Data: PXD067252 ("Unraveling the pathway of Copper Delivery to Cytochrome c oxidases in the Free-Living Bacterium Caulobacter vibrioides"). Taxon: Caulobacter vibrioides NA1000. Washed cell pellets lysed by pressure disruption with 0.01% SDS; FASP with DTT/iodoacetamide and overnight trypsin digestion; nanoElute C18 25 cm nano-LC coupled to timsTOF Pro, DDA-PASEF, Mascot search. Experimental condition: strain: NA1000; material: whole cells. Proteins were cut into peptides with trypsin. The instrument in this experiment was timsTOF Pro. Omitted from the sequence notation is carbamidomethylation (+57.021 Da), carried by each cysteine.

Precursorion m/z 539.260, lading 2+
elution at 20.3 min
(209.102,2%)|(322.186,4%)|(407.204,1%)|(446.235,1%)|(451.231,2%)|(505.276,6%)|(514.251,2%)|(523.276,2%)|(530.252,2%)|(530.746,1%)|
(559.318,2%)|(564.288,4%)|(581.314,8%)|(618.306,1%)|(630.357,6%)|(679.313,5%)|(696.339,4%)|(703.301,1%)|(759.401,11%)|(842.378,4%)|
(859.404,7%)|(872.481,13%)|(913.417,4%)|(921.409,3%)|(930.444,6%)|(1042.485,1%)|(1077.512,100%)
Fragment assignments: 407.20 [SYR internal], 530.25 [precursor-H2O 2+], 530.75 [precursor-NH3 2+], 564.29 [y_4-NH3], 581.31 [y_4], 679.31 [y_5-NH3], 696.34 [y_5], 842.38 [y_6-NH3], 859.40 [y_6], 913.42 [y_7-NH3], 930.44 [y_7], 1077.51 [precursor]
Interpretation: FAYDSYRR [99%]
PTMs: none
Molecular formula: C49H68N14O14
Theoretical neutral mass: 1076.5039 Da
Share of listed intensity explained: 72%
Backbone bonds with an ion: 4 of 7
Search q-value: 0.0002
Source protein: Pyruvate, phosphate dikinase (CCNA_01538, A0A0H3C7L8)
Location: 139-146
Taxon: Caulobacter vibrioides
Observed mass: 1076.505 Da